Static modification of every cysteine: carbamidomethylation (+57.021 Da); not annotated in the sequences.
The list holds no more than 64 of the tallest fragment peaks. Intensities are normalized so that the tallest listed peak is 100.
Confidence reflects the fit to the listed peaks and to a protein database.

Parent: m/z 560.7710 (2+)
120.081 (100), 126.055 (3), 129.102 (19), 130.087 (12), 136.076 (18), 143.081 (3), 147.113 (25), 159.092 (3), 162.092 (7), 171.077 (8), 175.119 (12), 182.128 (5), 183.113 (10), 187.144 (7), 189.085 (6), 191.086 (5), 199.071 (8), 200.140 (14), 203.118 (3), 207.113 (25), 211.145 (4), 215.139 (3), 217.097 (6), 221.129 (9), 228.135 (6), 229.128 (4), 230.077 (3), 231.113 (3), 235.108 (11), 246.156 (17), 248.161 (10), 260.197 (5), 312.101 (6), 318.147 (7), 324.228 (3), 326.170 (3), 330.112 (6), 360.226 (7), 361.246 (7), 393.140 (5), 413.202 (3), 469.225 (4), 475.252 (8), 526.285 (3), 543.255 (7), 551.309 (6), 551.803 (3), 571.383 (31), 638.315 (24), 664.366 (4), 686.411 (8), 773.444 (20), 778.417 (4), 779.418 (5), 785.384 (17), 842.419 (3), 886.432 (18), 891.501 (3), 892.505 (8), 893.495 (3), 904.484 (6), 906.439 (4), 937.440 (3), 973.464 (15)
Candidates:
- FSTFYDNVK - very strong
Monoisotopic mass: 1119.5237 Da; Precursor mass error: +3.4 ppm; Intensity explained: 53%; Order not fixed by the main ion series: N7-V8
Peak annotations: 120.081 -> imm F, 129.102 -> y1-H2O+, 130.087 -> y1-NH3+, 136.076 -> imm Y, 147.113 -> y1+, 171.077 -> ST-H2O internal, 189.085 -> ST internal, 207.113 -> a2+, 217.097 -> b2-H2O+, 230.077 -> DN internal, 235.108 -> b2+, 318.147 -> b3-H2O+, 360.226 -> y3+, 393.140 -> YDN internal, 475.252 -> y4+, 638.315 -> y5+, 785.384 -> y6+, 886.432 -> y7+, 973.464 -> y8+

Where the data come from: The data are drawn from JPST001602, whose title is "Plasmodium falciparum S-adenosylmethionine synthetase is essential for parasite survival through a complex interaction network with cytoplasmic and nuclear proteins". The proteins were cleaved with trypsin. Fragmentation technique: HCD.